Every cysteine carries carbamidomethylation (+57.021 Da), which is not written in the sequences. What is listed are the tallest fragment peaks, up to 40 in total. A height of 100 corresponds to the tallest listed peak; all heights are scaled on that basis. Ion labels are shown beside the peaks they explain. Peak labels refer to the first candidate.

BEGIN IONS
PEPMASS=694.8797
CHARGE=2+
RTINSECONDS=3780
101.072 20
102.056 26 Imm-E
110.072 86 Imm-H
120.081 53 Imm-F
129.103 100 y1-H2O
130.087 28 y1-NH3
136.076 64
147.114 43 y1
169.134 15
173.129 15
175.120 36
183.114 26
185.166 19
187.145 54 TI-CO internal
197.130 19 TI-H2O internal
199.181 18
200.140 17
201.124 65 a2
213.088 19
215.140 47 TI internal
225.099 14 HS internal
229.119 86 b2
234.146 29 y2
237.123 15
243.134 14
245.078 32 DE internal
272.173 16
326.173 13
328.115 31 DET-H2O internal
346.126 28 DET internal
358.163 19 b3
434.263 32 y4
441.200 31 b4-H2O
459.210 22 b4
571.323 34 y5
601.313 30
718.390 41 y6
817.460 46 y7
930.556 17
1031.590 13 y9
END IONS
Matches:
- IDETIVFHSLSK (prob. 0.99)
Molecular formula: C63H101N15O20 | Monoisotopic mass: 1387.7347 Da | Error: +7.3 ppm | Cleavages seen: 9 of 11 | Source protein: Chaperone protein ClpB (clpB, Q1PWY3) | Taxon: Kuenenia stuttgartiensis | Order not shown by the fragments: I1-D2, S9-L10

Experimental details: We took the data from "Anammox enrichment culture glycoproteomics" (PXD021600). Species in the dataset: Candidatus Kuenenia stuttgartensis and Candidatus Brocadia sapporoensis. Recorded for this sample: material: enrichment culture biomass. Protease for the digest: trypsin. Data were collected with HCD fragmentation on Q Exactive.